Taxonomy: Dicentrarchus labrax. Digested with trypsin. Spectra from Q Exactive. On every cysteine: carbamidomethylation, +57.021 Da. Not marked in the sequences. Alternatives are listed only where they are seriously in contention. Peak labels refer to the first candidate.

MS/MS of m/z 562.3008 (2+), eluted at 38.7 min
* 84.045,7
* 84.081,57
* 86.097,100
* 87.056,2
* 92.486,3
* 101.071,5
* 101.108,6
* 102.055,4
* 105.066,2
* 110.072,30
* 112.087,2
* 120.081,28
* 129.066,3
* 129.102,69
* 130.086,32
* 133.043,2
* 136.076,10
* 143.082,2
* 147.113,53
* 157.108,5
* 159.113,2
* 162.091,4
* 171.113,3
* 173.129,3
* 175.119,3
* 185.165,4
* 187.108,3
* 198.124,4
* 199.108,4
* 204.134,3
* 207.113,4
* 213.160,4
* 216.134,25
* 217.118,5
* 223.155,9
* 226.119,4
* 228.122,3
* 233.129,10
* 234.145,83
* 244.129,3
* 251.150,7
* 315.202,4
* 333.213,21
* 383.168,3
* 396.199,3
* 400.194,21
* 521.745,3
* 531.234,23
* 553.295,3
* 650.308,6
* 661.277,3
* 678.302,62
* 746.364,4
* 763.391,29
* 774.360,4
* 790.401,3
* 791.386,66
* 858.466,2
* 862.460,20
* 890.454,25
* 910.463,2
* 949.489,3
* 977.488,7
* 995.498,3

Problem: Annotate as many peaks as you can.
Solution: 84.045 [immonium Q-NH3], 84.081 [immonium K-NH3], 86.097 [immonium L/I], 101.071 [immonium Q], 101.108 [immonium K], 112.087 [immonium R-NH3], 120.081 [immonium F], 129.102 [y1-H2O], 130.086 [y1-NH3], 147.113 [y1], 159.113 [internal VS-CO], 185.165 [internal IV-CO], 187.108 [internal VS], 213.160 [internal IV], 216.134 [y2-H2O], 217.118 [y2-NH3], 234.145 [y2], 315.202 [y3-H2O], 333.213 [y3], 383.168 [b3-NH3], 396.199 [b6++], 400.194 [b3], 531.234 [b4], 553.295 [p-H2O++], 650.308 [a5], 661.277 [b5-NH3], 678.302 [b5], 763.391 [a6], 774.360 [b6-NH3], 791.386 [b6], 862.460 [a7], 890.454 [b7], 949.489 [y8-H2O], 977.488 [b8]

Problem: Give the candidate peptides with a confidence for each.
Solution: RQDMFIVSK
Est. probability: 0.99

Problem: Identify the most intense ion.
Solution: m/z 86.097 is immonium L/I: the immonium ion of leucine or isoleucine.